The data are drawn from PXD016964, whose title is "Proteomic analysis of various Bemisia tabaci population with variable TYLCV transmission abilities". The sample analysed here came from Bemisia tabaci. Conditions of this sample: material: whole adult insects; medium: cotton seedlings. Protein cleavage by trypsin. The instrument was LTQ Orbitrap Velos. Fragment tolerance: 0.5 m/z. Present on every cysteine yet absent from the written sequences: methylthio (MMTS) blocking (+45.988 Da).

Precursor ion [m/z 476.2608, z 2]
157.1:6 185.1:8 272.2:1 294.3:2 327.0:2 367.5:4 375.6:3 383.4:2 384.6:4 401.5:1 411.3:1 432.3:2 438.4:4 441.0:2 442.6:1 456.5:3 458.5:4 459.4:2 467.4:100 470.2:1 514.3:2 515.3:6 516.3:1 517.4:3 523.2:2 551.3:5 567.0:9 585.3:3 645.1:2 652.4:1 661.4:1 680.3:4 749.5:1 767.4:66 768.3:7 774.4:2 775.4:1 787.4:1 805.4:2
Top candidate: ALSELAGYK
P(correct): 0.99
Modified residues: none; Chemical formula: C43H70N10O14; Monoisotopic mass: 950.5073 Da; Explained intensity: 75%; Cleavages seen: 7 of 8; Order not fixed by the main ion series: G7-Y8
Marked peaks: 157.1 (a2) | 185.1 (b2) | 441.0 (y8²⁺) | 467.4 (prec-H2O²⁺) | 514.3 (b5) | 551.3 (y5) | 585.3 (b6) | 680.3 (y6) | 767.4 (y7) | 768.3 (y7 13C) | 805.4 (b8)